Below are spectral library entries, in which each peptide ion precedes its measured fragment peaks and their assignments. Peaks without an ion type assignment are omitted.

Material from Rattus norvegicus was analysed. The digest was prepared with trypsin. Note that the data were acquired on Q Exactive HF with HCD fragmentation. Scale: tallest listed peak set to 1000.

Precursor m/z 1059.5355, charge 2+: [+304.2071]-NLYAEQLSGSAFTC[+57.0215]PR
> (120.081 72) "immonium F"
> (136.076 63) "immonium Y"
> (158.093 47) "y1-NH3"
> (175.119 117) "y1"
> (255.145 335) "y2-NH3"
> (272.172 230) "y2"
> (305.214 265) "cleaved tag"
> (329.145 45) "int AEQ"
> (391.262 157) "a1"
> (415.176 122) "y3-NH3"
> (419.257 1000) "b1"
> (432.202 137) "y3"
> (504.347 267) "a2"
> (532.342 429) "b2"
> (533.253 65) "y4"
> (667.410 161) "a3"
> (680.320 94) "y5"
> (695.405 419) "b3"
> (751.355 92) "y6"
> (766.442 225) "b4"
> (838.389 59) "y7"
> (895.410 127) "y8"
> (895.485 178) "b5"
> (982.442 256) "y9"
> (1023.543 170) "b6"
> (1095.525 127) "y10"
> (1206.562 43) "y11-NH3"
> (1223.584 172) "y11"
> (1352.626 112) "y12"
> (1423.663 159) "y13"
> (1586.729 122) "y14"
> (1699.814 64) "y15"
Match confidence: almost certain, 99%